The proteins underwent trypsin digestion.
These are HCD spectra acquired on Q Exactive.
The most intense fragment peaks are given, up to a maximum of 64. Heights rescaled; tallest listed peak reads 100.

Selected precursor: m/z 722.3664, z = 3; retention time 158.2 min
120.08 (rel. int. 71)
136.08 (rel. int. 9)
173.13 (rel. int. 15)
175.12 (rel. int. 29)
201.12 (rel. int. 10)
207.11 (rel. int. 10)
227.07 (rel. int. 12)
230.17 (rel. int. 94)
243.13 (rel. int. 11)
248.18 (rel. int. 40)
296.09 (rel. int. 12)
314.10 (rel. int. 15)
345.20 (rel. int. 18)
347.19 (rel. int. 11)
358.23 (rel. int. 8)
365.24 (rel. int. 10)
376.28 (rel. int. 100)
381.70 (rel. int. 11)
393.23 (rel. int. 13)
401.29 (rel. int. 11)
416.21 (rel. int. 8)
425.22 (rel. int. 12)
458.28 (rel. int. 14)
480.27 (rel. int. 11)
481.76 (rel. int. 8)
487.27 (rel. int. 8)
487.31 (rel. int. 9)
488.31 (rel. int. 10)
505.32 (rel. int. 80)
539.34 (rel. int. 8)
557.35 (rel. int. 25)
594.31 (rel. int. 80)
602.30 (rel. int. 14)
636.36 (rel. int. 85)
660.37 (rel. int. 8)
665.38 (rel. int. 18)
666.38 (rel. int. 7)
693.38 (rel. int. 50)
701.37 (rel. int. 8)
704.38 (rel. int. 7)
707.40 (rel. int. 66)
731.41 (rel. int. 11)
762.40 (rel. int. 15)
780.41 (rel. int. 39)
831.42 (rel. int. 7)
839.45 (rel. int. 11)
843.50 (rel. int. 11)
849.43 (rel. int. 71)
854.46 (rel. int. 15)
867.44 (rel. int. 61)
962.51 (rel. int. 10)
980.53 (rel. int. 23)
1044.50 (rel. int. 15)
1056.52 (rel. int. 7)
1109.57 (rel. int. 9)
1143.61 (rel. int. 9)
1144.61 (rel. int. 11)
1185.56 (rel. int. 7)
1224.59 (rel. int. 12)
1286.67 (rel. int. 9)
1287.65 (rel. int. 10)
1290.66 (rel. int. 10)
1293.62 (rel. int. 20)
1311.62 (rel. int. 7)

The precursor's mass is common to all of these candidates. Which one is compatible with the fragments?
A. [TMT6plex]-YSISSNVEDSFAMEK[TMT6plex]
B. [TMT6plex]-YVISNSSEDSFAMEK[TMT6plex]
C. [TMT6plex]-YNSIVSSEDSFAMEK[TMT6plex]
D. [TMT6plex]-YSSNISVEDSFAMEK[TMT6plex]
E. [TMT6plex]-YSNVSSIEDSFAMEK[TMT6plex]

It is E, [TMT6plex]-YSNVSSIEDSFAMEK[TMT6plex].

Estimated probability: 0.99
Peak annotations: 376.28 [y1]; 505.32 [y2]; 636.36 [y3]; 707.40 [y4]; 854.46 [y5]; 1056.52 [y7]; 1185.56 [y8]; 393.23 [b1]; 480.27 [b2]; 594.31 [b3]; 693.38 [b4]; 780.41 [b5]; 867.44 [b6]; 980.53 [b7]; 1109.57 [b8]; 1224.59 [b9]; 1311.62 [b10]; 487.31 [y2-H2O]; 345.20 [y4-H2O++]; 762.40 [b5-H2O]; 849.43 [b6-H2O]; 962.51 [b7-H2O]; 1293.62 [b10-H2O]; 365.24 [a1]; 665.38 [a4]; 839.45 [a6]; 173.13 [internal SI-CO]; 201.12 [internal SI]; 243.13 [internal IE]; 120.08 [imm(F)]; 136.08 [imm(Y)]; 230.17 [cleaved tag]
Likely also present: [TMT6plex]-QEDVVEDLLR, 2+, precursor 722.89. Ions: 175.12 [y1]; 401.29 [y3]; 487.27 [b2]; 602.30 [b3]; 701.37 [b4]; 843.50 [y7]; 1044.50 [b7]